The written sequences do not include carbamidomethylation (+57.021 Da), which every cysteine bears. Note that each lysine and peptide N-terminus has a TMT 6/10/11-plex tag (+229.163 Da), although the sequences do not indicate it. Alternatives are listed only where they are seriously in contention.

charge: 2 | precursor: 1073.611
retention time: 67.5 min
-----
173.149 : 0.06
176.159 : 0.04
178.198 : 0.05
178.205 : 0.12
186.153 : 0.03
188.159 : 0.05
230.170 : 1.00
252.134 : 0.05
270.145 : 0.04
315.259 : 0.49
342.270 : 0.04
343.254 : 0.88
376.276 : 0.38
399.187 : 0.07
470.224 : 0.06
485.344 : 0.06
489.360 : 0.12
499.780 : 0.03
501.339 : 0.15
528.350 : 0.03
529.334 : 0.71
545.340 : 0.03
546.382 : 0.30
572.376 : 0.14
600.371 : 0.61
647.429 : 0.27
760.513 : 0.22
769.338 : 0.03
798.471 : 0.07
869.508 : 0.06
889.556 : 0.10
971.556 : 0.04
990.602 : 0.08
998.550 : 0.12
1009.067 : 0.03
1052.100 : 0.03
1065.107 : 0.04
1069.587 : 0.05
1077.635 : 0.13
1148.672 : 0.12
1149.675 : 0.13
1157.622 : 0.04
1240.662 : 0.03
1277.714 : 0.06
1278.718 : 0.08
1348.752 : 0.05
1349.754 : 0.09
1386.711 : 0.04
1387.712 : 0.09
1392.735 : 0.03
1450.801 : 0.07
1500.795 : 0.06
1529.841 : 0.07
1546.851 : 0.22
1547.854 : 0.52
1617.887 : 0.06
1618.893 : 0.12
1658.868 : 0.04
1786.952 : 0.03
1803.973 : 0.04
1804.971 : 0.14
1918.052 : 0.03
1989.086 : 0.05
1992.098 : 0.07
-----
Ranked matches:
- IWAPTAEASTELTGLK	0.99
PTMs: only the fixed ones
Calculated mass: 2145.2087 Da
Cleavages seen: 14 of 15
Neutral mass: 2145.207 Da
Residues whose order the peaks leave open: P4-T5
Assigned peaks:
- y1, 376.28
- y2, 489.36
- y3, 546.38
- y4, 647.43
- y5, 760.51
- y6, 889.56
- y7, 990.60
- y8, 1077.64
- y9, 1148.67
- y10, 1277.71
- y11, 1348.75
- y13, 1546.85
- y14, 1617.89
- y15, 1803.97
- b1, 343.25
- b2, 529.33
- b3, 600.37
- b5, 798.47
- b6, 869.51
- b7, 998.55
- b8, 1069.59
- b11, 1386.71
- y15-NH3, 1786.95
- a1, 315.26
- a2, 501.34
- a3, 572.38
- parent-NH3++, 1065.11
- APT-H2O internal, 252.13
- APT internal, 270.15
- PTAE internal, 399.19
- PTAEA internal, 470.22
- intact tag, 230.17
- y9 13C, 1149.68
- y10 13C, 1278.72

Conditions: Species: Mus musculus. Experimental condition: run type: fraction series; material: liver; genotype: Hlcs floxed; time: 24 h fasted; tmt mix: eGFP-injected control and iCre-injected Hlcs liver knockout; fraction: 10. Cleavage enzyme: trypsin. Instrument: Orbitrap Fusion Lumos (fragmentation by HCD).